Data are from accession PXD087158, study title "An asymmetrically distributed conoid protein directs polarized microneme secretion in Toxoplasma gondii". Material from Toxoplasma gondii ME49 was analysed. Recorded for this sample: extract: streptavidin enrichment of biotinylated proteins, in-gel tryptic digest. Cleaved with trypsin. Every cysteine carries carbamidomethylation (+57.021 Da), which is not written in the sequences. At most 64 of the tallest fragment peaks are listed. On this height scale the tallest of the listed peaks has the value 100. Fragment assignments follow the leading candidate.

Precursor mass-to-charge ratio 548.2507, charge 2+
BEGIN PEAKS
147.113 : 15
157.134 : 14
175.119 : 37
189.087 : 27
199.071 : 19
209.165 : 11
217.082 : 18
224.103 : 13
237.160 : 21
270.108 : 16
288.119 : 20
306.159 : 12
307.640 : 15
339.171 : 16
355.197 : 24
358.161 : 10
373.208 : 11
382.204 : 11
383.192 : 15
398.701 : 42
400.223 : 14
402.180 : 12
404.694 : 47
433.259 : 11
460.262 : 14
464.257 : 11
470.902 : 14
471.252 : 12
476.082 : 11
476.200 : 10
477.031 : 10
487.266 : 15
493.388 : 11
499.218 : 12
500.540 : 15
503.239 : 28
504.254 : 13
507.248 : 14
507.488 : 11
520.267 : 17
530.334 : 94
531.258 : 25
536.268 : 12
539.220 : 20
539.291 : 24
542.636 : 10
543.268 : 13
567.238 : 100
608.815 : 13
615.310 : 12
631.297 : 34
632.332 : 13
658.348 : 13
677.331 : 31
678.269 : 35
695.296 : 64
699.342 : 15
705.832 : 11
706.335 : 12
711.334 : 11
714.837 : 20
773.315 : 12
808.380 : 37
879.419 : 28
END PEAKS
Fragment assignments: 175.119 is y1, 189.087 is a2, 199.071 is b2-H2O, 217.082 is b2, 270.108 is b3-H2O, 288.119 is b3, 306.159 is y2, 383.192 is b4-H2O, 404.694 is y6²⁺, 503.239 is y4-CH4SO, 567.238 is y4, 631.297 is y5-CH4SO, 678.269 is y5-NH3, 695.296 is y5, 773.315 is b7-NH3, 808.380 is y6, 879.419 is y7
Leading candidate: ESALQNM[Oxidation]MR
Est. probability: 0.90
Not ruled out: ESALQNMM[Oxidation]R, probability 0.10
The site of the modification is ambiguous.
Modifications: oxidation on M7; Error: +1.8 ppm; Matched intensity: 41%; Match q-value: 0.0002; Order not shown by the fragments: E1-S2, N6-M7